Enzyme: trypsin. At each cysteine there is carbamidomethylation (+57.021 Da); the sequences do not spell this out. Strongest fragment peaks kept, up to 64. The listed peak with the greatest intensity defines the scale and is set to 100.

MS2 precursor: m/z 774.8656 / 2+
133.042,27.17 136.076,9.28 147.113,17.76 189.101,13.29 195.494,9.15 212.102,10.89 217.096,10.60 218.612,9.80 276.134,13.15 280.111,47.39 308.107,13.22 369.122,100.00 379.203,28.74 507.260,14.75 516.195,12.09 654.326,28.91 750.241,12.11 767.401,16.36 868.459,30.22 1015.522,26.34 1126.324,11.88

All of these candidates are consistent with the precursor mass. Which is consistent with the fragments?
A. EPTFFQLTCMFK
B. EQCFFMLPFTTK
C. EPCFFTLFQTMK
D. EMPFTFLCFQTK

Result: C, EPCFFTLFQTMK. Totals of matched b and y ions: 1 for A, 1 for B, 7 for C and 1 for D.

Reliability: 99%
Peaks accounted for:
147.113 → y1
379.203 → y3
507.260 → y4
654.326 → y5
767.401 → y6
868.459 → y7
1015.522 → y8
369.122 → b3-H2O
516.195 → b4-H2O
276.134 → internal FQ
280.111 → internal CF-CO
308.107 → internal CF
133.042 → immonium C(cam)